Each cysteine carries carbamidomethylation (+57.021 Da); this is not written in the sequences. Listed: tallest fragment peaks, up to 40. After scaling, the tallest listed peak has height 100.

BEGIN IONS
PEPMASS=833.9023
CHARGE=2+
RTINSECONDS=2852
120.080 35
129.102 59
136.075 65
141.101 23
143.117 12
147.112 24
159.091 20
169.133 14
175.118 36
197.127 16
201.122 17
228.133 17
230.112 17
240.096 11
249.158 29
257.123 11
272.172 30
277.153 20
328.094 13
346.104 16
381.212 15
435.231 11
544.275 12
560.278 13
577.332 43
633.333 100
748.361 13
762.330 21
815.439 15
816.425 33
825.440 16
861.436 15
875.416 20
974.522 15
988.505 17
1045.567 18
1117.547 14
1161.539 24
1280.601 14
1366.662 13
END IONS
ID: LYTQPEEVYYAYK - 90%
Calculated mass: 1665.7926 Da
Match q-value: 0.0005
Order taken from the database: L1-Y2, T3-Q4, P5-Y9, A11-Y12
Ion assignments: 129.102 [y1-H2O] | 136.075 [Y immonium] | 147.112 [y1] | 249.158 [a2] | 277.153 [b2] | 381.212 [y3] | 544.275 [y4] | 1161.539 [y9]

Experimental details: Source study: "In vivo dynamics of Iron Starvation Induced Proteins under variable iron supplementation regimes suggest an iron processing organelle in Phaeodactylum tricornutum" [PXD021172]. The biological source of the sample is Phaeodactylum tricornutum. Cells grown in Mf medium, then 3 days iron-deficient ± 1 µM Ga(III)-DFCH; sonication with digitonin, acetone precipitation, trypsin digestion, ZipTip desalting; nanoLC C18 50 cm, 2 h gradient, Q Exactive Plus, HCD Top20 DDA. Conditions of this sample: material: cells. Protease: trypsin. The instrument was Q Exactive Plus.